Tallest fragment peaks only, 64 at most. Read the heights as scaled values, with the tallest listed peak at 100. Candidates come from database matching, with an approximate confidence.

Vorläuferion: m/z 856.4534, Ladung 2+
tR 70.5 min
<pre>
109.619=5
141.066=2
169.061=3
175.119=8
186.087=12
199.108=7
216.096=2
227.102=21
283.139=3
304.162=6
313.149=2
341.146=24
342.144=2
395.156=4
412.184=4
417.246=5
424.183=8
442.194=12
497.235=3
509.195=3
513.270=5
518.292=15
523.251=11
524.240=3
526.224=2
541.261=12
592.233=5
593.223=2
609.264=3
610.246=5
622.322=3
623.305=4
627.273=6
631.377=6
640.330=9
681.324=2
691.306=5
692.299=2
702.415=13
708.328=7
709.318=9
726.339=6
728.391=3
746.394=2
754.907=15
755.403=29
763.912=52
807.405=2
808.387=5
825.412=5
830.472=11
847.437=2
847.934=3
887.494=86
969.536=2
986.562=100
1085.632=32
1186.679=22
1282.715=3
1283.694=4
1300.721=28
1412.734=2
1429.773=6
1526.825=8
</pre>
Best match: ANPENTVVGQAITLER (99%)
Modifications: none
Formula: C72H122N22O26
Calculated monoisotopic mass: 1710.8901 Da
Error: +1.3 ppm
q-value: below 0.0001
Protein: RagB/SusD family nutrient uptake outer membrane protein (DWX27_19525, A0AAQ0RR61)
Protein positions: 389-404
Measured neutral mass: 1710.892 Da
Order not fixed by the main ion series: A1-N2
Marked peaks:
<pre>
109.619=5 "n/a"
141.066=2 "n/a"
169.061=3 "b(2)-NH3"
175.119=8 "y(1)"
186.087=12 "b(2)"
199.108=7 "internal PE-CO"
216.096=2 "internal NT"
227.102=21 "internal PE"
283.139=3 "b(3)"
304.162=6 "y(2)"
313.149=2 "n/a"
341.146=24 "internal NPE"
342.144=2 "n/a"
395.156=4 "b(4)-NH3"
412.184=4 "b(4)"
417.246=5 "y(3)"
424.183=8 "n/a"
442.194=12 "internal PENT"
497.235=3 "n/a"
509.195=3 "b(5)-NH3"
513.270=5 "n/a"
518.292=15 "y(4)"
523.251=11 "n/a"
524.240=3 "n/a"
526.224=2 "b(5)"
541.261=12 "internal PENTV"
592.233=5 "n/a"
593.223=2 "n/a"
609.264=3 "b(6)-H2O"
610.246=5 "b(6)-NH3"
622.322=3 "n/a"
623.305=4 "n/a"
627.273=6 "b(6)"
631.377=6 "y(5)"
640.330=9 "internal PENTVV"
681.324=2 "n/a"
691.306=5 "n/a"
692.299=2 "n/a"
702.415=13 "y(6)"
708.328=7 "b(7)-H2O"
709.318=9 "b(7)-NH3"
726.339=6 "b(7)"
728.391=3 "n/a"
746.394=2 "n/a"
754.907=15 "y(14)-H2O(2+)"
755.403=29 "y(14)-NH3(2+)"
763.912=52 "y(14)(2+)"
807.405=2 "b(8)-H2O"
808.387=5 "b(8)-NH3"
825.412=5 "b(8)"
830.472=11 "y(7)"
847.437=2 "n/a"
847.934=3 "p-NH3(2+)"
887.494=86 "y(8)"
969.536=2 "y(9)-NH3"
986.562=100 "y(9)"
1085.632=32 "y(10)"
1186.679=22 "y(11)"
1282.715=3 "y(12)-H2O"
1283.694=4 "y(12)-NH3"
1300.721=28 "y(12)"
1412.734=2 "y(13)-NH3"
1429.773=6 "y(13)"
1526.825=8 "y(14)"
</pre>

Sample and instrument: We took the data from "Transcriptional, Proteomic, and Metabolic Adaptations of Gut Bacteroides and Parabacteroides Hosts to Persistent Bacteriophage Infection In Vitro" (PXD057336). Protease for the digest: trypsin. Instrument and fragmentation method: Orbitrap Exploris 480, HCD.